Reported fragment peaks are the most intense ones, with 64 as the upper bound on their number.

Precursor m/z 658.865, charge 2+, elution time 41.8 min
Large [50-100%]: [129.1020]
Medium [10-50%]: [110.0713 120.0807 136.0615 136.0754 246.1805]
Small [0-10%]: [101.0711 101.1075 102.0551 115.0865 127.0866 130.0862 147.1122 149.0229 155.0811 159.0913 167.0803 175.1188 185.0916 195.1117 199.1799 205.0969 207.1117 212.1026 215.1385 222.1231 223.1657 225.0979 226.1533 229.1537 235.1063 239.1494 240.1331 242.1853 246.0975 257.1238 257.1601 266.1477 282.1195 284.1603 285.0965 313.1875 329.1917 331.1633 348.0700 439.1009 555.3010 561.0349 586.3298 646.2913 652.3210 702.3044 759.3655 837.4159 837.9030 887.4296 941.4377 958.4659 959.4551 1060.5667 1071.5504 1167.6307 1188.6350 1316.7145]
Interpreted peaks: 246.1805 y2 | 1060.5667 y9 | 1188.6350 y10 | 257.1601 b2 | 646.2913 b5 | 759.3655 b6 | 887.4296 b7 | 958.4659 b8 | 1071.5504 b9 | 229.1537 y2-NH3 | 239.1494 b2-H2O | 240.1331 b2-NH3 | 941.4377 b8-NH3 | 101.1075 a1 | 101.0711 imm(Q) | 102.0551 imm(E)
Suggested sequence: KQMEELQALKV
Conf.: confident, 99%
Also possible: none found
Modifications: none
Share of listed intensity explained: 19%
Backbone bonds with an ion: 7 of 10
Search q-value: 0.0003
Protein match: Small kinetochore-associated protein (KNSTRN, Q9Y448)
Residues: 268-278
Organism: Homo sapiens
Stretches of unproven order: M3-E5, K10-V11

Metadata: Origin (species): Homo sapiens. There was no protease digestion in this experiment. Spectra were acquired on Q Exactive.